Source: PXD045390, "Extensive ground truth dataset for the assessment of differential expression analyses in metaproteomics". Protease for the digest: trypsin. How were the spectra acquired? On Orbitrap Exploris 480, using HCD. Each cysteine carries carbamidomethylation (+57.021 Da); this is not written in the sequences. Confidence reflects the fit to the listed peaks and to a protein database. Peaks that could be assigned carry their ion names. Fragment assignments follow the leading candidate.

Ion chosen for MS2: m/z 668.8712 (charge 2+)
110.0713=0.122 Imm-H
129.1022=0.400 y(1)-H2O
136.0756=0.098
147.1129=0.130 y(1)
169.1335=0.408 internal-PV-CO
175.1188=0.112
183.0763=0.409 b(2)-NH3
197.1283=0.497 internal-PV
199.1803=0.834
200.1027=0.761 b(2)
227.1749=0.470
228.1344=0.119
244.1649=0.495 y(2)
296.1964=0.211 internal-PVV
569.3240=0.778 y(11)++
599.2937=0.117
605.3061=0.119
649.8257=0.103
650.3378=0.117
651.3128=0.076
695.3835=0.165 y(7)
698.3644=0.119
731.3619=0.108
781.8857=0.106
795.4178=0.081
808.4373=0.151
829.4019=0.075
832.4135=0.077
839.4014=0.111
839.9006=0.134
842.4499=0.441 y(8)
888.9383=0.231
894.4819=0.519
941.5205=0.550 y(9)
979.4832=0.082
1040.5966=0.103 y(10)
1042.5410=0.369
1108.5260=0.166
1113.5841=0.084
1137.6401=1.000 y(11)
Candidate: AQPVVFSAHGVPK [99%]
Modified residues: none | Formula: C62H97N17O16 | Theoretical neutral mass: 1335.7299 Da | Mass error: -1.5 ppm | Intensity explained: 59% | Bonds covered: 7 of 12